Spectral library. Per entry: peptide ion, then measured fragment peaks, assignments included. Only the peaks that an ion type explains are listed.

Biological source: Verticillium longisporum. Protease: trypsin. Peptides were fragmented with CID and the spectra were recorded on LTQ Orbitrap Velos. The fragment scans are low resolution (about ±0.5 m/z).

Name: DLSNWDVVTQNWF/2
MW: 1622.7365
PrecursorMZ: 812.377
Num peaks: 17
466.3 8 y(3)
588.2 7 a(5)
594.2 5 y(4)
616.2 12 b(5)
695.5 60 y(5)
794.2 38 y(6)
795.2 21 y(6) isotope
803.3 13 precursor-H2O++
830.2 6 b(7)
893.4 7 y(7)
911.4 9 b(8)-H2O
929.3 100 b(8)
930.3 14 b(8) isotope
1008.3 18 y(8)
1030.5 10 b(9)
1140.6 9 b(10)-H2O
1158.4 18 b(10)
Chance of being right: 99%

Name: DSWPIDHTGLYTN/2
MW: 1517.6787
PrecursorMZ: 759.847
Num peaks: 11
397.3 42 y(3)
599.4 12 b(5)
659.0 70 y(11)++
668.6 9 y(6)
750.8 58 precursor-H2O++
920.6 13 y(8)
1104.6 21 b(10)-H2O
1113.6 11 y(10)-NH3
1122.6 94 b(10)
1130.4 100 y(10)
1386.8 37 b(12)
Chance of being right: 99%